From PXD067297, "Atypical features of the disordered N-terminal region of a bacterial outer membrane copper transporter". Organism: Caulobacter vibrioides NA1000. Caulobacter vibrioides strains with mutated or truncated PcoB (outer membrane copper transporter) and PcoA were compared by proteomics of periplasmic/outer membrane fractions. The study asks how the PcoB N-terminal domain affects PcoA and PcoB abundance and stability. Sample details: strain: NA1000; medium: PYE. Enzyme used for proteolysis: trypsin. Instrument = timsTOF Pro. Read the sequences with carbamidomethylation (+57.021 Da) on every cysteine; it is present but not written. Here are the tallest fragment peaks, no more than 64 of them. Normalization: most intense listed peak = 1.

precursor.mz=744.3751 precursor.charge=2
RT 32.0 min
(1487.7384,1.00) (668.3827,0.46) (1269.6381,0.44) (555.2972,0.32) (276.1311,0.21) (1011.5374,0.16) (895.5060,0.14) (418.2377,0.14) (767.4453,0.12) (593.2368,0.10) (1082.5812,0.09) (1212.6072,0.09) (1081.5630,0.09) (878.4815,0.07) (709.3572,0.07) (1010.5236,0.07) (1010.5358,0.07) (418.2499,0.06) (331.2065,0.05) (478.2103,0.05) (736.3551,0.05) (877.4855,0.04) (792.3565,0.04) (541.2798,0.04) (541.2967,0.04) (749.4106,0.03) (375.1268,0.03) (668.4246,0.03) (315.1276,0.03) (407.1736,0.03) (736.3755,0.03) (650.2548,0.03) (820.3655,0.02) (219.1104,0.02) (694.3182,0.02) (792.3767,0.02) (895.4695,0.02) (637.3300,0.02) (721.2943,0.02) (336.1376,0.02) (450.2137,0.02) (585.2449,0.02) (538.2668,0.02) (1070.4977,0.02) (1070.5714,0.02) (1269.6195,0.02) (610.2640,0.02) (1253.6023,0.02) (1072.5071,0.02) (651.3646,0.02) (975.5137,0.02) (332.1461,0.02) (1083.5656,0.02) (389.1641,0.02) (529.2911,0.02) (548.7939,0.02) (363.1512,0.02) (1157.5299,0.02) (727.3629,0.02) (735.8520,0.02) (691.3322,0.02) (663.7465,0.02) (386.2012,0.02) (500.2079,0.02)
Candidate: AFGMADQVLHSGVR
Certainty: 0.99
Elemental formula: C64H102N20O19S
Calculated monoisotopic mass: 1486.7351 Da
Precursor error: +0.4 ppm
Cleavages seen: 10 of 13
Protein match: Cell division protein FtsZ (ftsZ, B8H080)
Location: 185-198
Taxon: Caulobacter vibrioides
Neutral mass: 1486.736 Da
Residues whose order the peaks leave open: A1-F2, G12-R14
Annotation:
b2	219.1104
b3	276.1311
internal-ADQ	315.1276
y3	331.2065
internal-FGM	336.1376
b4-H2O	389.1641
b4	407.1736
y4	418.2377
a5	450.2137
b5	478.2103
y5-NH3	538.2668
y10^2+	541.2967
y5	555.2972
b6	593.2368
y6-NH3	651.3646
y6	668.3827
b7	721.2943
precursor-NH3^2+	735.8520
y7	767.4453
b8	820.3655
y8-H2O	877.4855
y8-NH3	878.4815
y8	895.5060
y9	1010.5358
b10	1070.4977
y10	1081.5630
b11	1157.5299
y11	1212.6072
y12	1269.6381
precursor	1487.7384